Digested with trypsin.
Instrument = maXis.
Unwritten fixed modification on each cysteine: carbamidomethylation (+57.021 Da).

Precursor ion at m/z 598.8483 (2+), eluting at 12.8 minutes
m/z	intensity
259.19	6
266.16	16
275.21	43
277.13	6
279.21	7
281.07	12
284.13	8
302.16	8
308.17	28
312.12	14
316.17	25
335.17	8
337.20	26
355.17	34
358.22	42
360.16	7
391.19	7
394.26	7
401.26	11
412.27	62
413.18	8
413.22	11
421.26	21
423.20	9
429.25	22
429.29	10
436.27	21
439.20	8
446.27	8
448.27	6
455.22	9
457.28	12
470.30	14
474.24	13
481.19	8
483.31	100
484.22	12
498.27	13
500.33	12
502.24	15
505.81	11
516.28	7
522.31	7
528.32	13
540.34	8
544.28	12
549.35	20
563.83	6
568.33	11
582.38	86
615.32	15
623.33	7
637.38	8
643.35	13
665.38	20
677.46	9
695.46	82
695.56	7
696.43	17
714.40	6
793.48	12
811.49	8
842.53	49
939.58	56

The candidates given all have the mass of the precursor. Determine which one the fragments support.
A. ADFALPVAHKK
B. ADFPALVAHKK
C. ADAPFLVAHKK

The answer is ADAPFLVAHKK, option C. b and y ions matched: 7 for A, 9 for B and 13 for C.

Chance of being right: 99%
Interpreted peaks:
- int(HK), 266.16
- y2, 275.21
- int(DAP), 284.13
- int(VAH), 308.17
- int(APF), 316.17
- int(AHK), 337.20
- b4, 355.17
- int(PFL), 358.22
- y3-H2O, 394.26
- y3, 412.27
- int(LVAH), 421.26
- int(APFL), 429.25
- int(VAHK), 436.27
- int(PFLV), 457.28
- y8++, 470.30
- a5, 474.24
- y4, 483.31
- b5-H2O, 484.22
- b5, 502.24
- y9++, 505.81
- int(PFLVA), 528.32
- y5, 582.38
- b6, 615.32
- int(PFLVAH), 665.38
- y6, 695.46
- b7, 714.40
- y7, 842.53
- y8, 939.58